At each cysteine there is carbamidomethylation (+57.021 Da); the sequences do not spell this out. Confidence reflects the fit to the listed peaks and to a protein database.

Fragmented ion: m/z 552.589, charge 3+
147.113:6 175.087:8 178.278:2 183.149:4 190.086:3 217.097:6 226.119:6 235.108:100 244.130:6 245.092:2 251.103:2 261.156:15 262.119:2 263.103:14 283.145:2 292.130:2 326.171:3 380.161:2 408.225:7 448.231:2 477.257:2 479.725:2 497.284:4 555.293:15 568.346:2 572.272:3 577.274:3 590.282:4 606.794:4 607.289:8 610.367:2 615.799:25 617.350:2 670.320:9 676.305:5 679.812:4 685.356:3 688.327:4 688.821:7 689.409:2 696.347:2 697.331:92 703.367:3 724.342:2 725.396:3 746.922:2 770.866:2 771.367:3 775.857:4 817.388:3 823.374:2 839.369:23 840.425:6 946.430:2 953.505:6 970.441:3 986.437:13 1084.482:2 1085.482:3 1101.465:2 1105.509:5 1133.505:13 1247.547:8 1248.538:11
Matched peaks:
* 147.113 = y1 +K
* 261.156 = y2 +N
* 408.225 = y3 +F
* 555.293 = y4 +F
* 670.320 = y5 +D
* 817.388 = y6 +F
* 946.430 = y7 +E
* 615.799 = y9^2+ +QR
* 697.331 = y10^2+ +Y
* 770.866 = y11^2+ +F
* 263.103 = b2 +DF
* 839.369 = b6
* 986.437 = b7 +F
* 1101.465 = b8 +D
* 1248.538 = b9 +F
* 244.130 = y2-NH3
* 606.794 = y9-H2O^2+
* 607.289 = y9-NH3^2+
* 688.327 = y10-H2O^2+
* 688.821 = y10-NH3^2+
* 245.092 = b2-H2O
* 235.108 = a2
* 262.119 = internal FN
* 292.130 = internal YQ
* 448.231 = internal YQR
* 577.274 = internal YQRE
* 771.367 = y11^2+ 13C
Proposed sequence: DFYQREFDFFNK
Estimated confidence: confident, 99%
Competing matches: none in contention
PTMs: none
Molecular formula: C79H102N18O22
Matched intensity: 74%
Bonds covered: 10 of 11
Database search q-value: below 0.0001
Observed mass: 1654.745 Da
Residues the ladder does not order: Q4-R5

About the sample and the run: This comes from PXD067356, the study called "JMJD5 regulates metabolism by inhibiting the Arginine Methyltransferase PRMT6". The study's record names Homo sapiens and Mus musculus. Sample details: genotype: JMJD5 wild type. Proteins were digested with trypsin. The peptide ions were fragmented by HCD; the mass spectrometer was Orbitrap Fusion Lumos.